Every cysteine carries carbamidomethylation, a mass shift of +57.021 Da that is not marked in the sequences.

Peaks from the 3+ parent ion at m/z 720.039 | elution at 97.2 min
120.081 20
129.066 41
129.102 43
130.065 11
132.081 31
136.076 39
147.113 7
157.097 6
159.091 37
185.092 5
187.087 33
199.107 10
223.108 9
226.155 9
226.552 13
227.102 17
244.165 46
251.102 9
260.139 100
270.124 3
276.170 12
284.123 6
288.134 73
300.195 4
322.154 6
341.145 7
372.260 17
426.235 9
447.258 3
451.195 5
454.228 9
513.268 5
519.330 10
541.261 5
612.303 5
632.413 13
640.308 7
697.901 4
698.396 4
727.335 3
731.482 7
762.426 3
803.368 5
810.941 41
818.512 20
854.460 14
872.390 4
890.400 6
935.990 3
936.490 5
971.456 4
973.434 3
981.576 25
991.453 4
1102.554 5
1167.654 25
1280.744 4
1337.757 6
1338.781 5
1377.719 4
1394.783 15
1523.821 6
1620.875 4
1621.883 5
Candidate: TWYSPEGGLWYSVLFKPK
Chance of being right: 99%
Modifications: none; Calculated monoisotopic mass: 2157.0935 Da; Matched intensity: 78%; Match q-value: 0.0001; Taxon: Fervidobacterium pennivorans; Neutral mass: 2157.095 Da
Assignments:
* 260.14 = a2
* 288.13 = b2
* 244.17 = y2
* 129.10 = y1-H2O
* 810.94 = y14^2
* 136.08 = Y immonium
* 159.09 = W immonium
* 1167.65 = y9
* 981.58 = y8
* 818.51 = y7
* 120.08 = F immonium
* 227.10 = internal PE
* 372.26 = y3
* 1394.78 = y12
* 854.46 = y15^2
* 632.41 = y5
* 276.17 = internal FK
* 519.33 = y4
* 199.11 = internal PE-CO
* 223.11 = internal YS-CO
* 454.23 = internal PEGGL
* 226.16 = y2-H2O
* 251.10 = internal YS
* 147.11 = y1
* 640.31 = internal PEGGLW
* 341.15 = internal PEGG
* 731.48 = y6
* 1523.82 = y13
* 284.12 = internal PEG
* 1337.76 = y11
* 157.10 = internal SP-CO
* 185.09 = internal SP
* 451.20 = b3
* 1621.88 = y14 iso1
* 936.49 = y16^2 iso1
* 1620.88 = y14
* 1280.74 = y10
* 697.90 = y12^2
* 991.45 = b9
* 447.26 = internal SVLF
* 270.12 = b2-H2O
* 973.43 = b9-H2O
* 935.99 = y16^2

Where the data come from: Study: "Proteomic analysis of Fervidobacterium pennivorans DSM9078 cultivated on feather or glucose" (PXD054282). Sample species: Fervidobacterium pennivorans DSM 9078. Sample conditions: strain: DSM 9078; genome: CP003260. For digestion, trypsin was used. The experiment used Orbitrap Exploris 480 as its mass spectrometer.